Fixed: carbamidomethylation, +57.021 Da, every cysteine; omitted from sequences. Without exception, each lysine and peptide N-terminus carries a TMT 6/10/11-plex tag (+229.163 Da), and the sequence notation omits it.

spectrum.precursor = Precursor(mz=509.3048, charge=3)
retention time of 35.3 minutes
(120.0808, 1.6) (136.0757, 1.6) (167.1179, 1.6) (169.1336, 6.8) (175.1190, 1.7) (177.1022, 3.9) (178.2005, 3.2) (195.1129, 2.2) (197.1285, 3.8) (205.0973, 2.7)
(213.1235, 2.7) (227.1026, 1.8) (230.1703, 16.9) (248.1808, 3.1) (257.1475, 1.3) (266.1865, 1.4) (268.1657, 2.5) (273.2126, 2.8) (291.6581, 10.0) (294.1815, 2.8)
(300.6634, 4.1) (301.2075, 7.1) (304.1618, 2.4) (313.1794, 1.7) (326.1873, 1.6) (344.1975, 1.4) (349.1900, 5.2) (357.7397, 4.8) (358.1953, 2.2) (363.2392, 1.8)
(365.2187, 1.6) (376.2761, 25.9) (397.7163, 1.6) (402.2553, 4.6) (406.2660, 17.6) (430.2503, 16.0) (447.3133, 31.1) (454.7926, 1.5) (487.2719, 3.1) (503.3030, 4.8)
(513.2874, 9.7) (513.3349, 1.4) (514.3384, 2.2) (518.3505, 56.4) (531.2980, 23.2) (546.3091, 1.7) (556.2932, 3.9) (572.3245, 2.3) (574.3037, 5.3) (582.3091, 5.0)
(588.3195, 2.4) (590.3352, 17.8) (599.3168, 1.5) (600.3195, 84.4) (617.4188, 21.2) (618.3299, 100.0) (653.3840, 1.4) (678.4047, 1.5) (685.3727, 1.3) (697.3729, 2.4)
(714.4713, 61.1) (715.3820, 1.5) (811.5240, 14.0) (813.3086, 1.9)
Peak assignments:
| m/z | ion |
|---|---|
| 167.1179 | int. PP-CO |
| 169.1336 | int. PV-CO |
| 195.1129 | int. PP |
| 197.1285 | int. PV |
| 230.1703 | cleaved tag |
| 268.1657 | int. PVA |
| 273.2126 | a1 |
| 294.1815 | int. PPV |
| 301.2075 | b1 |
| 357.7397 | y5^2 |
| 365.2187 | int. PPVA |
| 376.2761 | y1 |
| 402.2553 | a2 |
| 406.2660 | y6^2 |
| 430.2503 | b2 |
| 447.3133 | y2 |
| 454.7926 | y7^2 |
| 503.3030 | prec-H2O^3 |
| 513.2874 | b3-H2O |
| 518.3505 | y3 |
| 531.2980 | b3 |
| 590.3352 | a4 |
| 600.3195 | b4-H2O |
| 617.4188 | y4 |
| 618.3299 | b4 |
| 697.3729 | b5-H2O |
| 714.4713 | y5 |
| 715.3820 | b5 |
| 811.5240 | y6 |
Likeliest peptide: AETSPPPVAAK
Confidence in the match: 99%
Close rivals: nothing close
Modifications: only the fixed ones
Theoretical neutral mass: 1524.8917 Da
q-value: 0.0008
Source protein: Cordon-bleu protein-like 1 (Cobll1, Q3UMF0)
Residues: 1089-1099
Observed mass: 1524.893 Da
Order not shown by the fragments: none

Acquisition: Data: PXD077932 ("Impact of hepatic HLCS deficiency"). The material is from Mus musculus. The sample: run type: fraction series; material: liver; genotype: Hlcs floxed; time: 24 h fasted; tmt mix: eGFP-injected control and iCre-injected Hlcs liver knockout; fraction: 14. The enzyme used for digestion was trypsin. The mass spectrometer used was Orbitrap Fusion Lumos, with HCD as the fragmentation method.